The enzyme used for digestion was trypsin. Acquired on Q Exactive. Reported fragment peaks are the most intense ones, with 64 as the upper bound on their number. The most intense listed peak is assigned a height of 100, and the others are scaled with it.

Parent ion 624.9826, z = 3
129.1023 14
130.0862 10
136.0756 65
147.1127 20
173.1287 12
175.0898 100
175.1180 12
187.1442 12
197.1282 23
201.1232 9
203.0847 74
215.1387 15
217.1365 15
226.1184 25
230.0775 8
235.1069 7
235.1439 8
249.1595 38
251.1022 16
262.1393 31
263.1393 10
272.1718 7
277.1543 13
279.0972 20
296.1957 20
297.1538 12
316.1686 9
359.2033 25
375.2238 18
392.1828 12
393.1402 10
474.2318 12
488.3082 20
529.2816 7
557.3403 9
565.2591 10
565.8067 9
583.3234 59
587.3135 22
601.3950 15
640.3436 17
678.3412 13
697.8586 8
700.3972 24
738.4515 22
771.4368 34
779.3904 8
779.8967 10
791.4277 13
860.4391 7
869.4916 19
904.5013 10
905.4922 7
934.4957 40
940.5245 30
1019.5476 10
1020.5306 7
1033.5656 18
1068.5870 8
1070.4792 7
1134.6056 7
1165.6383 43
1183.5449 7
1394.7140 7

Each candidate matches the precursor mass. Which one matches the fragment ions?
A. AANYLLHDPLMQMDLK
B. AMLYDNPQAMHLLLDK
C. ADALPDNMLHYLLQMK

B
A count of matched b and y ions gives 2 for A, 17 for B and 1 for C.

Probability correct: 99%
Assigned peaks:
147.1127  y1
262.1393  y2
375.2238  y3
488.3082  y4
601.3950  y5
738.4515  y6
869.4916  y7
940.5245  y8
1068.5870  y9
1165.6383  y10
583.3234  y10 2+
640.3436  y11 2+
1394.7140  y12
697.8586  y12 2+
779.3904  y13 2+
203.0847  b2
316.1686  b3
129.1023  y1-H2O
130.0862  y1-NH3
175.0898  a2
226.1184  PQ internal
230.0775  DN internal
249.1595  LY-CO internal
251.1022  YD-CO internal
277.1543  LY internal
279.0972  YD internal
297.1538  PQA internal
392.1828  LYD internal
393.1402  YDN internal
565.2591  PQAMH internal
678.3412  PQAMHL internal
136.0756  Y immonium
779.8967  y13 2+ iso1
Probably mixed in: LTVYALLDSPR, 2+, precursor 624.35. Ions: y1 175.1180, b2 215.1387, y2 272.1718, y3 359.2033, y4 474.2318, y5 587.3135, y6 700.3972, y7 771.4368, y8 934.4957, y9 1033.5656